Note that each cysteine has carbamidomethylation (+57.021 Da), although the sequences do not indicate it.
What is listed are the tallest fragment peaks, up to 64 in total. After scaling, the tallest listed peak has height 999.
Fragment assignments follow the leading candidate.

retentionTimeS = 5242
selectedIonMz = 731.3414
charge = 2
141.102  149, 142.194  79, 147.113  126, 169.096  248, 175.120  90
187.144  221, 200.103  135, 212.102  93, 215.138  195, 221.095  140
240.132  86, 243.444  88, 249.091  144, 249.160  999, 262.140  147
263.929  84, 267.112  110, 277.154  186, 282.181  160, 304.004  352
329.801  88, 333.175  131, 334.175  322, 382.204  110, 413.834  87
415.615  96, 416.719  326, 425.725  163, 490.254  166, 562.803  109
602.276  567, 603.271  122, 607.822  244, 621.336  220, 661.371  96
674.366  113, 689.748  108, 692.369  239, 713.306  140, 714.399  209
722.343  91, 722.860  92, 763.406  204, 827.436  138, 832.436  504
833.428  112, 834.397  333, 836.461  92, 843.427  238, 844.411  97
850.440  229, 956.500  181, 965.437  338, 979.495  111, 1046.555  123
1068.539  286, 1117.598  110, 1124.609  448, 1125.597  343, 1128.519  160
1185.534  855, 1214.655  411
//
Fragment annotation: y1 at 147.113; a2 at 249.160; y2 at 262.140; b2 at 277.154; y3 at 333.175; b3 at 334.175; y6 at 674.366; prec-H2O++ at 722.343; y7 at 834.397; y8 at 965.437; y9 at 1128.519; y10 at 1185.534
Top candidate: YLGYMCDLLADK
Conf.: 99%
Chemical formula: C65H100N14O20S2 | Calculated mass: 1460.6680 Da | Error: +0.2 ppm | Matched intensity: 29% | Bonds covered: 8 of 11 | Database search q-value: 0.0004 | Source protein: Auxilin (DNAJC6, Q27974) | Organism: Bos taurus | Observed mass: 1460.668 Da | Stretches of unproven order: Y1-L2, D7-L9

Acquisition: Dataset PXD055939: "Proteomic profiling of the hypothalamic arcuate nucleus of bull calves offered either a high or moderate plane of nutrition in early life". Taxonomy: Bos taurus. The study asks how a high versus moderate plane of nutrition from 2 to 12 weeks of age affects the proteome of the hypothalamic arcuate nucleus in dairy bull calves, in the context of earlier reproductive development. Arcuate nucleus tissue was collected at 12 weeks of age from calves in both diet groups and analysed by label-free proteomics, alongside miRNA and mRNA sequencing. Protease for the digest: trypsin. Data were collected with HCD fragmentation on Q Exactive HF.